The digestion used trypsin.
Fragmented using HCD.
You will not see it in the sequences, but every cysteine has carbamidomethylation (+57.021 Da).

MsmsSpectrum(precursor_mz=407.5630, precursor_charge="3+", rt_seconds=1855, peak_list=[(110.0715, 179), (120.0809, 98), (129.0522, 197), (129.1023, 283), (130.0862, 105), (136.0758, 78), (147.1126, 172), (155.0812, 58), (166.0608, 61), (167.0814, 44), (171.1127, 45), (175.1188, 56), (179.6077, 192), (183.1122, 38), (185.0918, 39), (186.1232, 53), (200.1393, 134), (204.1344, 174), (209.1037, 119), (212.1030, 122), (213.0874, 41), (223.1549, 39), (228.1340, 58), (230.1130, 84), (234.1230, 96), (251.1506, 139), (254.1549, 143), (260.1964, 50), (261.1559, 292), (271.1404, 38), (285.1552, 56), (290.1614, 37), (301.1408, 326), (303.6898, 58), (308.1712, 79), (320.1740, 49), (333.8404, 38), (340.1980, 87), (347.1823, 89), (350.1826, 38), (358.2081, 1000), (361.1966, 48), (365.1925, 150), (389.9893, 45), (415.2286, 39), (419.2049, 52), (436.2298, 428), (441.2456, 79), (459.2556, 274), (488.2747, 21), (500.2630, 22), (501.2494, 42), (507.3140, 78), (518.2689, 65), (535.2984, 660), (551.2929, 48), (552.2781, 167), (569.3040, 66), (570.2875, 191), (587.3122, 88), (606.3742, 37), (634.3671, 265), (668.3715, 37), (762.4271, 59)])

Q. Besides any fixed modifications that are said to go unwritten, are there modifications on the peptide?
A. No modification to report.

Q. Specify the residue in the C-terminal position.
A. K, lysine.

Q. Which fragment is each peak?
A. 147.1126: y1+ +K; 204.1344: y2+ +G; 261.1559: y3+ +G; 358.2081: y4+ +P; 179.6077: y4++; 459.2556: y5+ +T; 587.3122: y6+ +Q; 228.1340: b2+ +NL; 365.1925: b3+ +H; 436.2298: b4+ +A; 535.2984: b5+ +V; 634.3671: b6+ +V; 762.4271: b7+ +Q; 129.1023: y1-H2O+; 130.0862: y1-NH3+; 186.1232: y2-H2O+; 340.1980: y4-H2O+; 441.2456: y5-H2O+; 569.3040: y6-H2O+; 570.2875: y6-NH3+; 285.1552: y6-H2O++; 668.3715: y7-H2O+; 488.2747: y10-H2O++; 347.1823: b3-H2O+; 419.2049: b4-NH3+; 518.2689: b5-NH3+; 200.1393: a2+; 606.3742: a6+; 155.0812: internal PG; 171.1127: internal AV; 209.1037: internal HA; 212.1030: internal PGG; 223.1549: internal LH-CO; 230.1130: internal QT; 251.1506: internal LH; 308.1712: internal HAV; 110.0715: imm H

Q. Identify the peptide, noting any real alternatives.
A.
1. NLHAVVQTPGGK: firm

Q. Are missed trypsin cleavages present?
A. Zero.

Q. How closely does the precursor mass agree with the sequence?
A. The m/z should be 407.5630 in theory, so the error is -0.1 ppm.